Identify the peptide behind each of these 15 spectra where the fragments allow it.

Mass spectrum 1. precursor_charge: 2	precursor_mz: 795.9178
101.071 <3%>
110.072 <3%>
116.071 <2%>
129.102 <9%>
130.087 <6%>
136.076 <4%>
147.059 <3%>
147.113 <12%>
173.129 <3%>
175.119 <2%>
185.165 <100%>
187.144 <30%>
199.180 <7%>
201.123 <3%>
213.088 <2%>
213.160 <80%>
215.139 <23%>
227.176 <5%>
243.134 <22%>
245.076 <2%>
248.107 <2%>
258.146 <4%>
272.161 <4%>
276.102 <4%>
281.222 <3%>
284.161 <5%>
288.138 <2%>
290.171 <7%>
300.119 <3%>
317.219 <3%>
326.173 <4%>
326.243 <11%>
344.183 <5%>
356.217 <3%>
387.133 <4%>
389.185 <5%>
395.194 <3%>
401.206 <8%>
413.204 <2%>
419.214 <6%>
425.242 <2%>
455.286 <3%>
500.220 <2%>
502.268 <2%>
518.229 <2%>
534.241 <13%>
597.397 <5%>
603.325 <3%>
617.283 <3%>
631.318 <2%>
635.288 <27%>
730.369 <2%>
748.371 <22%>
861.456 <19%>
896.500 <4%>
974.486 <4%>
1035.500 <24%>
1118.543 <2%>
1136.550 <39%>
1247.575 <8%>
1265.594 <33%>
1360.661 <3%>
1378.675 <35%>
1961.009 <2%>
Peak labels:
m/z 185.165: a2
m/z 213.160: b2
m/z 1136.550: y9
m/z 1378.675: y11
m/z 1265.594: y10
m/z 187.144: int. LT-CO
m/z 635.288: y5
m/z 1035.500: y8
m/z 215.139: int. LT
m/z 243.134: int. IE
m/z 748.371: y6
m/z 861.456: y7
m/z 534.241: y4
m/z 147.113: y1
m/z 326.243: b3
m/z 129.102: y1-H2O
m/z 1247.575: y10-H2O
m/z 401.206: y3-H2O
m/z 290.171: y2
m/z 199.180: int. II-CO
m/z 130.087: y1-NH3
m/z 419.214: y3
m/z 227.176: int. II
m/z 344.183: int. IET
m/z 389.185: int. TC[+71.0371]L
m/z 326.173: int. IET-H2O
m/z 272.161: y2-H2O
m/z 276.102: int. TC[+71.0371]
m/z 455.286: b4
m/z 356.217: int. IIE
m/z 617.283: y5-H2O
m/z 1360.661: y11-H2O
m/z 288.138: int. C[+71.0371]L
m/z 518.229: int. IETC[+71.0371]
m/z 502.268: int. TC[+71.0371]LL
m/z 245.076: int. DE
m/z 1118.543: y9-H2O
m/z 248.107: int. TC[+71.0371]-CO
Leading candidate: VIIETC[+71.0371]LLTDEE[+14.0157]K, toss-up

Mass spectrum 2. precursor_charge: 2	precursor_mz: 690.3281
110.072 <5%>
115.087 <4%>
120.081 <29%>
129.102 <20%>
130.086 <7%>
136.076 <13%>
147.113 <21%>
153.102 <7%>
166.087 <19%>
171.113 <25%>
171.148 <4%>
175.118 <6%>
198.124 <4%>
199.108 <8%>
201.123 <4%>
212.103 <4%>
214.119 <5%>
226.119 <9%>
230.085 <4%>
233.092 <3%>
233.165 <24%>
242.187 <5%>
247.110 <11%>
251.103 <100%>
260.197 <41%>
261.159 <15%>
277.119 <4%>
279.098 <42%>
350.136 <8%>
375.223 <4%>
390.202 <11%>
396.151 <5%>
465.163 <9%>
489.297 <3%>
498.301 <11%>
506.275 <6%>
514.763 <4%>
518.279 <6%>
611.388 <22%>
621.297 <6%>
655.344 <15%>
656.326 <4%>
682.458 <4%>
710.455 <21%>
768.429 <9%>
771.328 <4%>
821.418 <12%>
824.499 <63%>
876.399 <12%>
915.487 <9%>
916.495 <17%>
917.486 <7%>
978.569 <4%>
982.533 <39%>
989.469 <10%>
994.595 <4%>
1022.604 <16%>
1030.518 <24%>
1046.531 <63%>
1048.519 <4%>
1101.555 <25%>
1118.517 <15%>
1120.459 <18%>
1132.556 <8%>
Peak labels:
m/z 251.103: a2
m/z 279.098: b2
m/z 260.197: y2
m/z 120.081: imm(F)
m/z 1101.555: y9
m/z 1030.518: y8
m/z 233.165: int. FL-CO
m/z 147.113: y1
m/z 129.102: y1-H2O
m/z 1120.459: b9
m/z 655.344: y5
m/z 261.159: int. FL
m/z 136.076: imm(Y)
m/z 915.487: y7
m/z 768.429: y6
m/z 465.163: b4
m/z 350.136: b3
m/z 130.086: y1-NH3
m/z 518.279: y4
m/z 110.072: imm(H)
m/z 242.187: y2-H2O
m/z 396.151: int. HE(me)D
m/z 375.223: y3
Leading candidate: DYADFLHE(me)DLK, very likely
Explained intensity: 48%; Protein match: Small ribosomal subunit protein uS3 (rpsC, P21465)

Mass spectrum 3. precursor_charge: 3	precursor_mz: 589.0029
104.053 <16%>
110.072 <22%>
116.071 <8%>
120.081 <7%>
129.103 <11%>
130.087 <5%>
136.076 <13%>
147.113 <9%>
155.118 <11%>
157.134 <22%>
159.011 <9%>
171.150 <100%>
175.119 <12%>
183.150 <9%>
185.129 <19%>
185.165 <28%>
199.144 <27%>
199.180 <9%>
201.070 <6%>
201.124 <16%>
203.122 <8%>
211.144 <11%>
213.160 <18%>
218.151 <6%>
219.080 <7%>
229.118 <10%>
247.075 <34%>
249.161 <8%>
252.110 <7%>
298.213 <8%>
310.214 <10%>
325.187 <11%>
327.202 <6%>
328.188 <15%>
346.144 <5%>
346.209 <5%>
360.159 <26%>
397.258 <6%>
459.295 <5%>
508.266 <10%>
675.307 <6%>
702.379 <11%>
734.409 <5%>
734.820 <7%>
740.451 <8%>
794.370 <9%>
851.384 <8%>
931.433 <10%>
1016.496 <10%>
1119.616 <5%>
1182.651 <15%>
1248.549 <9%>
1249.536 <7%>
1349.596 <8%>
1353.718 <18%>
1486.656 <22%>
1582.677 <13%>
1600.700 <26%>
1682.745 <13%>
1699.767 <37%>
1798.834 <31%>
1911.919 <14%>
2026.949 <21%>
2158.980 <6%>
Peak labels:
m/z 185.165: a2
m/z 213.160: b2
m/z 201.124: y2-NH3
m/z 129.103: y1-H2O
m/z 702.379: y6
m/z 1016.496: y9
m/z 147.113: y1
m/z 327.202: b3
m/z 218.151: y2
m/z 130.087: y1-NH3
m/z 459.295: y4
m/z 346.209: y3
Leading candidate: VLNPIVIGNE(me)NEIQAK, long shot

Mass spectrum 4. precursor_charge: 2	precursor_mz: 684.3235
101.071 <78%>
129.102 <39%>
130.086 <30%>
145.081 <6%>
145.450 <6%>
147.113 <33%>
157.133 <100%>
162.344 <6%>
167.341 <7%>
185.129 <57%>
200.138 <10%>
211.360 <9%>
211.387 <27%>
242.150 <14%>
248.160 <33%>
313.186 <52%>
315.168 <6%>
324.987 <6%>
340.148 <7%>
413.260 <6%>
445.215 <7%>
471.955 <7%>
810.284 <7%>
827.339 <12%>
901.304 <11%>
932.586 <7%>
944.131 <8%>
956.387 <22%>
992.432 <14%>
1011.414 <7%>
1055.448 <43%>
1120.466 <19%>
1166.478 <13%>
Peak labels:
m/z 157.133: a2
m/z 101.071: imm(Q)
m/z 185.129: b2
m/z 313.186: b3
m/z 1055.448: y9
m/z 129.102: y1-H2O
m/z 248.160: y2
m/z 147.113: y1
m/z 130.086: y1-NH3
m/z 956.387: y8
m/z 242.150: int. LQ
m/z 992.432: b9
m/z 1166.478: y10-NH3
m/z 827.339: y7
Leading candidate: ALQVEADNEQTK with a sodium ion in place of a proton (+21.982 Da) (unlocalised), very likely
Protein match: Protein GrpE (grpE, P15874)

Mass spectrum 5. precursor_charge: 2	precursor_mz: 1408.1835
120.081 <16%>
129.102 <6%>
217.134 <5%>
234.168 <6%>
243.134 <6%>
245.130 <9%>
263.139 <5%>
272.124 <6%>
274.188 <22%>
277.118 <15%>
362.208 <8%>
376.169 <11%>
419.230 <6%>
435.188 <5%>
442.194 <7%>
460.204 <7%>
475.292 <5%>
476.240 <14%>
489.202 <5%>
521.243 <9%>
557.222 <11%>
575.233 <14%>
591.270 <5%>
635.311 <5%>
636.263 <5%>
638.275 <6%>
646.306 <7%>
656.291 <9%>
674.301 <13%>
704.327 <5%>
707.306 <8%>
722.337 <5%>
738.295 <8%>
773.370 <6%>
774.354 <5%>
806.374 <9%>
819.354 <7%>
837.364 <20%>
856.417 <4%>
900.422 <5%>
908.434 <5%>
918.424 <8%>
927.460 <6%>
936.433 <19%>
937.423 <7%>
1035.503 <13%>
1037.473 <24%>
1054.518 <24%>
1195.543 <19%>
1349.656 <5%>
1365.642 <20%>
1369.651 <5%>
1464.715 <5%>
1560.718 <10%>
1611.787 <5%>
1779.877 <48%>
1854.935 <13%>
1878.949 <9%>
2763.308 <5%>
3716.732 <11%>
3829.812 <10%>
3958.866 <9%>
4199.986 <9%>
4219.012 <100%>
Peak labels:
m/z 1779.877: y16
m/z 1037.473: y8
m/z 274.188: y2
m/z 837.364: b8
m/z 1365.642: y12
m/z 936.433: b9
m/z 1195.543: y10
m/z 120.081: imm(F)
m/z 575.233: b6
m/z 674.301: b7
m/z 1035.503: b10
m/z 557.222: b6-H2O
m/z 1878.949: y17
m/z 656.291: b7-H2O
m/z 918.424: b9-H2O
m/z 362.208: int. VYV
m/z 819.354: b8-H2O
m/z 646.306: a7
m/z 272.124: int. DGV
m/z 419.230: int. GVYV
m/z 591.270: y5
m/z 1611.787: y14
m/z 908.434: a9
m/z 1464.715: y13
m/z 263.139: int. VY
m/z 435.188: int. DGVY
Leading candidate: VDSTDGVYVVPAFVGLGTPYWDSDVR picked at isotope +1, very likely
Explained intensity: 46%; Protein match: Glycerol kinase (glpK, P18157)

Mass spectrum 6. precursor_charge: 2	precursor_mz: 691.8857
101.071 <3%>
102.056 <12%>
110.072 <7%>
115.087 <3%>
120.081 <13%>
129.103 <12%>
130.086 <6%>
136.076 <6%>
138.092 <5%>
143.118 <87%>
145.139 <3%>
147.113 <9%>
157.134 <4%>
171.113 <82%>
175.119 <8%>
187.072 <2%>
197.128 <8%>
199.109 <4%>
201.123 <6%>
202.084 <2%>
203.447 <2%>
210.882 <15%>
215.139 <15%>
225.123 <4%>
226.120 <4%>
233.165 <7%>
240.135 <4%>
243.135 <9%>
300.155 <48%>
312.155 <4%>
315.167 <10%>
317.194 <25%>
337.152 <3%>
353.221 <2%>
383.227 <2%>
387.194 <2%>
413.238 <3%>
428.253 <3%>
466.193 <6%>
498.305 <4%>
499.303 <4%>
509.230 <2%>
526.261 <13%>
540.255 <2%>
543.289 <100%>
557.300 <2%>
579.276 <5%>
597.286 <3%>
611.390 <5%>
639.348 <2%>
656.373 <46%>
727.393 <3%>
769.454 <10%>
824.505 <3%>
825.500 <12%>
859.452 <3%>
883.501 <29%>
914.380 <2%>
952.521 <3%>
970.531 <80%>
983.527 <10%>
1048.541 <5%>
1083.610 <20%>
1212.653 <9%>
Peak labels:
m/z 543.289: y4
m/z 143.118: a2
m/z 171.113: b2
m/z 970.531: y8
m/z 300.155: b3
m/z 656.373: y5
m/z 883.501: y7
m/z 1083.610: y9
m/z 215.139: int. IE-CO
m/z 526.261: y4-NH3
m/z 102.056: imm(E)
m/z 769.454: y6
m/z 315.167: int. ISN
m/z 1212.653: y10
m/z 243.135: int. IE
m/z 175.119: y1
m/z 201.123: int. IS
m/z 225.123: int. IE-H2O
m/z 952.521: y8-H2O
m/z 428.253: int. ISNL
m/z 413.238: b4
m/z 101.071: imm(Q)
m/z 727.393: b7
m/z 597.286: b6-NH3
m/z 202.084: int. SN
m/z 639.348: y5-NH3
Leading candidate: GIEISNLLPE(me)QR, likely; alternatively GIEISNLLPEQR(me), long shot
Protein match: Pyridoxal 5'-phosphate synthase subunit PdxS (pdxS, P37527)

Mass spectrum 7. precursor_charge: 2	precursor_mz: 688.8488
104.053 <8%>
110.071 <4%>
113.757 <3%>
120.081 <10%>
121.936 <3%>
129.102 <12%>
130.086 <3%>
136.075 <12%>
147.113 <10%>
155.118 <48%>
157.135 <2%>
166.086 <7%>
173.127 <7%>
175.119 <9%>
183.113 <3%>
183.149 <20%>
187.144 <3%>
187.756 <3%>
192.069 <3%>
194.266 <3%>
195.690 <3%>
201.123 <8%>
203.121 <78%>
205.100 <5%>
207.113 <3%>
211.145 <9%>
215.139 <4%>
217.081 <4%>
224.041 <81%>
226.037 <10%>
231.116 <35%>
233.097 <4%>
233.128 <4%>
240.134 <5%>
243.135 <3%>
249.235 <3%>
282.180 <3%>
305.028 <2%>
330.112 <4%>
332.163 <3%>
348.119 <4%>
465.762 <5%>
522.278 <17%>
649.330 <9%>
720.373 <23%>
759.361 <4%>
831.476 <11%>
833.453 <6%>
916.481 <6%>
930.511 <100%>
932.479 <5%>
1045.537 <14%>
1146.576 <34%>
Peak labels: -
Leading candidate: unknown

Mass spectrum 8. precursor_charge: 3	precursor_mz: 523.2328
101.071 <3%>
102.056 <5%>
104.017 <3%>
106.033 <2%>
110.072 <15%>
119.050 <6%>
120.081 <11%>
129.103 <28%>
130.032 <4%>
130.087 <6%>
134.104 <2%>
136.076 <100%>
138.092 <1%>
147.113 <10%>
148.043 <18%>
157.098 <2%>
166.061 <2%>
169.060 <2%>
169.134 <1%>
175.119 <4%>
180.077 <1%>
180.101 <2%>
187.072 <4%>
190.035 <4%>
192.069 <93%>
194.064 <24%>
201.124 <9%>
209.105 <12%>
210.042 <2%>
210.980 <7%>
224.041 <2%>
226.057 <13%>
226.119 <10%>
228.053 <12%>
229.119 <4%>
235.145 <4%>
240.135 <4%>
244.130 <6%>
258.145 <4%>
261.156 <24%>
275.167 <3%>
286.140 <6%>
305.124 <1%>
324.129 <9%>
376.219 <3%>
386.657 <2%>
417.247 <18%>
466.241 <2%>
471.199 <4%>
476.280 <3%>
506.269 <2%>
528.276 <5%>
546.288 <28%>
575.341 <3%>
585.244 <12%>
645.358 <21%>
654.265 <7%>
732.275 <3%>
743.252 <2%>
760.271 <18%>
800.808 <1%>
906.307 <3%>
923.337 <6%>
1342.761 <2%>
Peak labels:
m/z 136.076: imm(Y)
m/z 129.103: y1-H2O
m/z 546.288: y5
m/z 261.156: y2
m/z 645.358: y6
m/z 760.271: b6
m/z 417.247: y4
m/z 110.072: imm(H)
m/z 209.105: b2
m/z 120.081: imm(F)
m/z 147.113: y1
m/z 201.124: int. VE-CO
m/z 324.129: b3
m/z 654.265: b11++
m/z 286.140: int. VEG
m/z 130.087: y1-NH3
m/z 244.130: y2-NH3
m/z 923.337: b7
m/z 102.056: imm(E)
m/z 528.276: y5-H2O
m/z 471.199: b4
m/z 229.119: int. VE
m/z 187.072: int. EG
m/z 906.307: b7-NH3
m/z 732.275: a6
m/z 743.252: b6-NH3
m/z 157.098: int. GV
m/z 169.060: int. EG-H2O
Leading candidate: AHDFN[+0.9840]C[+71.0371]YVEGVNK, very likely
Protein match: Uncharacterized protein YtqA (ytqA, O35008)

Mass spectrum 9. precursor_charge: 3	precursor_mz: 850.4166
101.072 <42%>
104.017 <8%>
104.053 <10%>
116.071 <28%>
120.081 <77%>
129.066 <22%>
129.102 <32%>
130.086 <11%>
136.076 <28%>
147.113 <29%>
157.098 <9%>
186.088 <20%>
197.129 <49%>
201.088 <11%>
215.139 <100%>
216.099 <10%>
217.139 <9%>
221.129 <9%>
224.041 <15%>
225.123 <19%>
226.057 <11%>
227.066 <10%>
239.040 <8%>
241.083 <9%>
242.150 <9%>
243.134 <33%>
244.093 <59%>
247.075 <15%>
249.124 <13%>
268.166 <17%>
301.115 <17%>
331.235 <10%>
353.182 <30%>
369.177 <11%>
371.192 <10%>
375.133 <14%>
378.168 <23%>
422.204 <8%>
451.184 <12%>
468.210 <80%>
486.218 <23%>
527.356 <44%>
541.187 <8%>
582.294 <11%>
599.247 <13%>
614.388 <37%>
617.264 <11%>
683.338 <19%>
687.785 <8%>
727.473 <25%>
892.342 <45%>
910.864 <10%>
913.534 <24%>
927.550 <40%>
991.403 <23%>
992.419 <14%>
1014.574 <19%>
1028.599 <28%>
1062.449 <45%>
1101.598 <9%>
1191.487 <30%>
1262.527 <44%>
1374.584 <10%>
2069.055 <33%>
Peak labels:
m/z 120.081: imm(F)
m/z 527.356: y5
m/z 101.072: imm(Q)
m/z 927.550: y9
m/z 614.388: y6
m/z 129.102: a2
m/z 147.113: y1
m/z 1028.599: y10
m/z 727.473: y7
m/z 268.166: int. PVA
m/z 130.086: y1-NH3
m/z 104.053: imm(M)
m/z 331.235: y3
m/z 216.099: int. SGA
m/z 1374.584: b13
m/z 157.098: b2
m/z 687.785: b13++
Leading candidate: VGAQNM(ox)HFEESGAFTGE(me)ISPVALK, long shot

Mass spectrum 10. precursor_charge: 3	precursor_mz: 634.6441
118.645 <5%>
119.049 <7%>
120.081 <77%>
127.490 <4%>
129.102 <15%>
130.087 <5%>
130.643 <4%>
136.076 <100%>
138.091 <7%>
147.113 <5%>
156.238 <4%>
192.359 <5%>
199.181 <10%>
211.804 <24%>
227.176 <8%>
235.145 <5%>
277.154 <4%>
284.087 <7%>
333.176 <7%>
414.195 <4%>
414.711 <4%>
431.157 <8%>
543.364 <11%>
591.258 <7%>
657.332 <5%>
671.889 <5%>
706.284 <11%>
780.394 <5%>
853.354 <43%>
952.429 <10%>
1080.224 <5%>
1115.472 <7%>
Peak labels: -
Leading candidate: none found

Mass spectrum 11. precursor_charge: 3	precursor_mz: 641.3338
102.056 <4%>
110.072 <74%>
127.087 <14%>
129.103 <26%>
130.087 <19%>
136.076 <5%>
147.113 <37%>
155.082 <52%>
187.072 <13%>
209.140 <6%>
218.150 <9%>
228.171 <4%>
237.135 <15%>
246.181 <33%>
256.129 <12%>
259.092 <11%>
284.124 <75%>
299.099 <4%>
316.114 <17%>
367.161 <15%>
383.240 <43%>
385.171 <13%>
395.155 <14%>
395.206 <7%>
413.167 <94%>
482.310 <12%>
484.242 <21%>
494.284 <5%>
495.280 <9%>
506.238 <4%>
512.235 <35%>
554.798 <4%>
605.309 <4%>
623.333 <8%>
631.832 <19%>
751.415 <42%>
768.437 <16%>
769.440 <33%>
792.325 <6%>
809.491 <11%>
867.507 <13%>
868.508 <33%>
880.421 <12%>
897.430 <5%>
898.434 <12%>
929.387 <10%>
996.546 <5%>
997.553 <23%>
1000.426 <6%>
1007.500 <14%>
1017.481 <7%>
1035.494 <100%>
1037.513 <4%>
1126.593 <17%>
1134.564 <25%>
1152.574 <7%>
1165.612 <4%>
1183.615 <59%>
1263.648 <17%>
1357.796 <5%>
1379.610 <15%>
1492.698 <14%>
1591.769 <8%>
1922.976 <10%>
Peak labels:
m/z 110.072: imm(H)
m/z 147.113: y1
m/z 129.103: y1-H2O
m/z 130.087: y1-NH3
m/z 1379.610: b13
m/z 1492.698: b14
m/z 809.491: y7
m/z 929.387: b9
m/z 218.150: y2
m/z 1591.769: b15
m/z 1000.426: b10
m/z 792.325: b8
m/z 1357.796: y13
m/z 299.099: b3
m/z 102.056: imm(E)
Leading candidate: SN(-nh3)NEHGVAHAIHELVLAK, long shot; alternatively SNN(-nh3)EHGVAHAIHELVLAK, long shot

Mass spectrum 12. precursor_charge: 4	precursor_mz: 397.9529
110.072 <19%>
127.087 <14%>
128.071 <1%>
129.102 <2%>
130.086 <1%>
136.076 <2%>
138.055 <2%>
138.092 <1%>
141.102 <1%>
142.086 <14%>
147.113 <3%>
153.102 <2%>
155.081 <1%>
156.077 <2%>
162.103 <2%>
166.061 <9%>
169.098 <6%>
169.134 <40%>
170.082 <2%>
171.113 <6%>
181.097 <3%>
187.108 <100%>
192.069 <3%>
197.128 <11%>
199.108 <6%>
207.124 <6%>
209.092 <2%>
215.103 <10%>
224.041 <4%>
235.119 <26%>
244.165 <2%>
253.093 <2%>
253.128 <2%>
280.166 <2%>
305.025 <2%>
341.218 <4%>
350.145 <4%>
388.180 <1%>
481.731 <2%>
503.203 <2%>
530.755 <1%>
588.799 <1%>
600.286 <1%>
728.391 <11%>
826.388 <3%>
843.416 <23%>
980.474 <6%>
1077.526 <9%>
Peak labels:
m/z 187.108: a2
m/z 169.134: int. PV-CO
m/z 235.119: int. PH
m/z 843.416: y7
m/z 110.072: imm(H)
m/z 197.128: int. PV
m/z 728.391: y6
m/z 215.103: b2
m/z 1077.526: y9
m/z 980.474: y8
m/z 171.113: y3++
m/z 207.124: int. PH-CO
m/z 199.108: int. TP
m/z 350.145: int. PHN[+0.9840]
m/z 341.218: y3
m/z 181.097: int. TP-H2O
m/z 826.388: y7-NH3
m/z 147.113: y1
m/z 129.102: y1-H2O
m/z 253.093: int. HN[+0.9840]
m/z 503.203: int. N[+0.9840]GC[+71.0371]R
m/z 244.165: y2
m/z 130.086: y1-NH3
m/z 588.799: y10++
m/z 530.755: y9-NH3++
Leading candidate: DVTPVPHN[+0.9840]GC[+71.0371]RPPK, very likely
Protein match: Small ribosomal subunit protein uS11 (rpsK, P04969)

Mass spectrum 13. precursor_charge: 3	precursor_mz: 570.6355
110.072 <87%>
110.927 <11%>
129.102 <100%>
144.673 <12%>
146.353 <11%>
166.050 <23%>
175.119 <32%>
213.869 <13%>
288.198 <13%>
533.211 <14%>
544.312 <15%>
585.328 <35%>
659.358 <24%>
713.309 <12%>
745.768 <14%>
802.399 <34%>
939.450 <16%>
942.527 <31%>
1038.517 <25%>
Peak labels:
m/z 802.399: y7
m/z 175.119: y1
m/z 1038.517: y9
m/z 939.450: y8
m/z 544.312: y5
m/z 288.198: y2
Leading candidate: KTNQTVVHE(me)DNAAIR, toss-up; alternatively KTNQTVVHED(me)NAAIR, long shot
Protein match: Large ribosomal subunit protein uL30 (rpmD, P19947)

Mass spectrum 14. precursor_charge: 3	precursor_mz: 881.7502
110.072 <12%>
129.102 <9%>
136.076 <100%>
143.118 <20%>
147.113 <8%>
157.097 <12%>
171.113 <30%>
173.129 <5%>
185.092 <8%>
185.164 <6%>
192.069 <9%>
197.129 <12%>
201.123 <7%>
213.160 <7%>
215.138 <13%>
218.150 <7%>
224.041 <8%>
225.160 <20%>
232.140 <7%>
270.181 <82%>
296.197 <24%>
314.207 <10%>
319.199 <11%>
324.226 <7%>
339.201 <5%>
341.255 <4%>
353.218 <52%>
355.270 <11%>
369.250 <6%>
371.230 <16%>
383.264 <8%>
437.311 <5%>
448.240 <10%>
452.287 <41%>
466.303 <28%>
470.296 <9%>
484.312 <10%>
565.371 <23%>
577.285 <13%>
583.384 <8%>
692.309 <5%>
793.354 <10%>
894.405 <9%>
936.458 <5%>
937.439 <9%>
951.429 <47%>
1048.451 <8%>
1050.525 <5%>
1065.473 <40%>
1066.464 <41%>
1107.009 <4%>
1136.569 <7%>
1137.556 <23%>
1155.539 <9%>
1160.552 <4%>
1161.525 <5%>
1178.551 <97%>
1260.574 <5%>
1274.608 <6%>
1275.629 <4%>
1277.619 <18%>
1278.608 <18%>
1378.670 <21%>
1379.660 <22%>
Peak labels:
m/z 136.076: imm(Y)
m/z 171.113: b2
m/z 1137.556: y10
m/z 143.118: a2
m/z 110.072: imm(H)
m/z 937.439: y8
m/z 1155.539: y21++
m/z 232.140: y2
m/z 1274.608: y11
m/z 1050.525: y9
m/z 1107.009: y20++
Leading candidate: GIYPSSANYSTDLHSLGQ(deam)YVQEGR, toss-up; alternatively GIYPSSANYSTDLHSLGQYVQ(deam)EGR, long shot
Protein match: Glucose-6-phosphate isomerase (pgi, P80860)

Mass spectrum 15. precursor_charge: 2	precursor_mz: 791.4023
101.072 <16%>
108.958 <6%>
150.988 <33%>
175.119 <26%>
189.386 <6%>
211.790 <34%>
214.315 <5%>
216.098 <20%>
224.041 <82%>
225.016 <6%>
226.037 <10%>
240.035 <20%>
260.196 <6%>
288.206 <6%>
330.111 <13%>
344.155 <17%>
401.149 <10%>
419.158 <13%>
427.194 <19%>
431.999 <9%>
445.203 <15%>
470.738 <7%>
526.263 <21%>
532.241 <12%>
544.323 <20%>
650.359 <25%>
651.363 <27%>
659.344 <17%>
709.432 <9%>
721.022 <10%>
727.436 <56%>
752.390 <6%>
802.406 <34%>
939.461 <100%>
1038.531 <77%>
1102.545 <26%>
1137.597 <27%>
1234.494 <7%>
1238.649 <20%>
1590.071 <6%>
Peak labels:
m/z 939.461: y8
m/z 1038.531: y9
m/z 802.406: y7
m/z 1137.597: y10
m/z 175.119: y1
m/z 526.263: b5-H2O
m/z 544.323: y5
m/z 1238.649: y11
m/z 216.098: b2
m/z 427.194: b4-H2O
m/z 659.344: y6
m/z 344.155: b3
m/z 101.072: imm(Q)
m/z 445.203: b4
m/z 288.206: y2
Leading candidate: TNQTVVHE(me)DNAAIR, very likely
Explained intensity: 50%; Protein match: Large ribosomal subunit protein uL30 (rpmD, P19947)

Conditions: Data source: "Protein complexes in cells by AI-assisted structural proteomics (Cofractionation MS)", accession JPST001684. In terms of species, the sample is from Bacillus subtilis subsp. subtilis str. 168. Digestion protease: trypsin. Recorded on Q Exactive.